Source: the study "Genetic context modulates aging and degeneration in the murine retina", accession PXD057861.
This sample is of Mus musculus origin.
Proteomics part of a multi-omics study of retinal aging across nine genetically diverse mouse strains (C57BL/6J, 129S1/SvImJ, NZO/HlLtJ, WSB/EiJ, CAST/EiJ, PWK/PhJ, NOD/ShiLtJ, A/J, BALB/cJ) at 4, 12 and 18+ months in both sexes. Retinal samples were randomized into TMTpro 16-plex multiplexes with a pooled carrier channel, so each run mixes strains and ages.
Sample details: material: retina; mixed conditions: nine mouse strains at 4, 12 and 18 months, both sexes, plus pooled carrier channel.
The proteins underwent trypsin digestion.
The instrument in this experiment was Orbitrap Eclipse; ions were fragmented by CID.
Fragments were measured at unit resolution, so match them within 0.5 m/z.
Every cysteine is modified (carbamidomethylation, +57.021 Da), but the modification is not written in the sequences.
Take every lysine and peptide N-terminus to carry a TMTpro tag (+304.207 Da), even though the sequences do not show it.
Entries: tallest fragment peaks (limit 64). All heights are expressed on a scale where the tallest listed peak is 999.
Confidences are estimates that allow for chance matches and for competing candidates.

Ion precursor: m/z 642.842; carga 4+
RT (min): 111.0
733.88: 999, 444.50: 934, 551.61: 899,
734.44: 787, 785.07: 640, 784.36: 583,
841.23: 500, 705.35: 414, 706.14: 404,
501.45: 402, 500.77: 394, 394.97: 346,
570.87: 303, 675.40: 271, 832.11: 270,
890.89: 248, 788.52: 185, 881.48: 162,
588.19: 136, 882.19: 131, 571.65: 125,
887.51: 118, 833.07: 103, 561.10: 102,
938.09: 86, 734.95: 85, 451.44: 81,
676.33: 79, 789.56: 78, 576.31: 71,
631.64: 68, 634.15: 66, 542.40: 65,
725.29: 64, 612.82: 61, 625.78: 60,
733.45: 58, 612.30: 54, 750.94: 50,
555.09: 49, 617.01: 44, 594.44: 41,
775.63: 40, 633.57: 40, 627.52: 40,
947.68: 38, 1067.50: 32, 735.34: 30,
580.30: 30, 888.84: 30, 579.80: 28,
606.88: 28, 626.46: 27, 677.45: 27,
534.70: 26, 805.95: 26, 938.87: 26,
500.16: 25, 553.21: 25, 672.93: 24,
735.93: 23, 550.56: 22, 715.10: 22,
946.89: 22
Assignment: GDVVIVLTGWRPGSGFTN[Deamidated]TMR
Assignment confidence: uncertain
Could also be: GDVVIVLTGWRPGSGFTNTMR selected as M+1 - outside chance
A deamidated peptide is hard to tell from a heavier isotope of the unmodified one.
Measured neutral mass: 2567.339 Da
Marked peaks, taking the likeliest candidate: y10(2+) 534.70 | b3 576.31 | y11(2+) 612.82 | b10(2+) 672.93 | b4 675.40 | b4 M+1 676.33 | y13(2+) 734.44 | b11(2+) 750.94 | y14(2+) 785.07 | b5 788.52 | b5 M+1 789.56 | y15(2+) 841.23 | y16-18(2+) 882.19 | b6 887.51 | y16(2+) or b15-18(2+) 890.89 | y17(2+) 947.68